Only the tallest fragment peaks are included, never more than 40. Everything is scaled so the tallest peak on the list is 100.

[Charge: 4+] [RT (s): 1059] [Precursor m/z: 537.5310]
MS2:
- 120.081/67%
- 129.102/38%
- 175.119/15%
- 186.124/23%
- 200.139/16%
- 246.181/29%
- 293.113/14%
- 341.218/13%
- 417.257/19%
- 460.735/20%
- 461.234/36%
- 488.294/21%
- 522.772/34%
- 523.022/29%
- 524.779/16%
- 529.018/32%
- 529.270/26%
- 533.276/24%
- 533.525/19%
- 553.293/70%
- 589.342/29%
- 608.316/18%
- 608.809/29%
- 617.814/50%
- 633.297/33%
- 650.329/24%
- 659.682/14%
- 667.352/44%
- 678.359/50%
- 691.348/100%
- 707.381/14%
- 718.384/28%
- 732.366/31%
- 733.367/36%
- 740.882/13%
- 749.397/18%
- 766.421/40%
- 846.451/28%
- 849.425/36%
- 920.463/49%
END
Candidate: NGERPLVFEGKAMETANKR
Confidence: 0.99
Competing matches: none
Modified residues: none
Chemical formula: C91H151N29O29S
Error: -0.2 ppm
Intensity explained: 71%
Residues whose order the peaks leave open: G2-L6, N17-K18
Peak labels:
mz,ion
175.119,y1
417.257,y3
488.294,y4
589.342,y5
718.384,y6
849.425,y7
920.463,y8
460.735,y8^2
524.779,y9^2
553.293,y10^2
617.814,y11^2
691.348,y12^2
461.234,y12^3
740.882,y13^2
678.359,y18^3
667.352,b6
766.421,b7
608.809,y11-H2O^2
732.366,y13-NH3^2
650.329,b6-NH3
749.397,b7-NH3
533.276,prec-NH3^4
186.124,int. GK
200.139,int. KA
120.081,imm F
533.525,prec-NH3^4 iso1

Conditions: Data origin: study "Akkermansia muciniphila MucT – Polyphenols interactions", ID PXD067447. The sample under study is from Akkermansia muciniphila ATCC BAA-835. Cell pellets lysed by sonication in Tris buffer, proteins reduced, alkylated and trypsin digested; peptides analysed by nanoLC-MS/MS on an nLC1000 with an Orbitrap Exploris 480. Conditions of this sample: strain: MucT (ATCC BAA-835); material: cells; medium: basal medium; treatment: vehicle control; time: 12 h. enzyme=trypsin. For these measurements the instrument was Orbitrap Exploris 480 and fragmentation was done by HCD.